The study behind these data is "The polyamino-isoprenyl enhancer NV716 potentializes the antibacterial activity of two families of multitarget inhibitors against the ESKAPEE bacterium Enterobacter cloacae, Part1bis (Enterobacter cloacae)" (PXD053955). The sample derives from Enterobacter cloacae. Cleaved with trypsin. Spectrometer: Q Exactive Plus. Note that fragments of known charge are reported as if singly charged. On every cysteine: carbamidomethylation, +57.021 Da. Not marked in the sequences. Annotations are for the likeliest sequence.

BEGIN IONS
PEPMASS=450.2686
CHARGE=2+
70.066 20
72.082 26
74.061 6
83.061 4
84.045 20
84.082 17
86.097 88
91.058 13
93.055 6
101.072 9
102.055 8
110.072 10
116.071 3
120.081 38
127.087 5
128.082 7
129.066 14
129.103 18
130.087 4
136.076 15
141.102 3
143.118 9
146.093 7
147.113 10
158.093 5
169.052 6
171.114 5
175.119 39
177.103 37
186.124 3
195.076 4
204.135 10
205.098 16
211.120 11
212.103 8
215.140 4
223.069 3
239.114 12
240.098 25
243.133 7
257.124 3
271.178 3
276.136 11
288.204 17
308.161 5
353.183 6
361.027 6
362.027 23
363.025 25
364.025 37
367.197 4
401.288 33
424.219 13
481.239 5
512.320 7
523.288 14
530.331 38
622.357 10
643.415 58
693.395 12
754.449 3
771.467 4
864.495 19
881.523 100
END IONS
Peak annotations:
175.119 → y1
288.204 → y2
401.288 → y3
530.331 → y4
643.415 → y5
771.467 → y6
257.124 → b2
158.093 → y1-NH3
271.178 → y2-NH3
512.320 → y4-H2O
754.449 → y6-NH3
239.114 → b2-H2O
240.098 → b2-NH3
353.183 → b3-NH3
481.239 → b4-H2O
101.072 → a1
84.045 → immonium E-H2O
86.097 → immonium L/I
102.055 → immonium E
Peptide: QQLELLR
Reliability: 50%
Close rivals: QQLEILR 50%
Neutral mass: 898.523 Da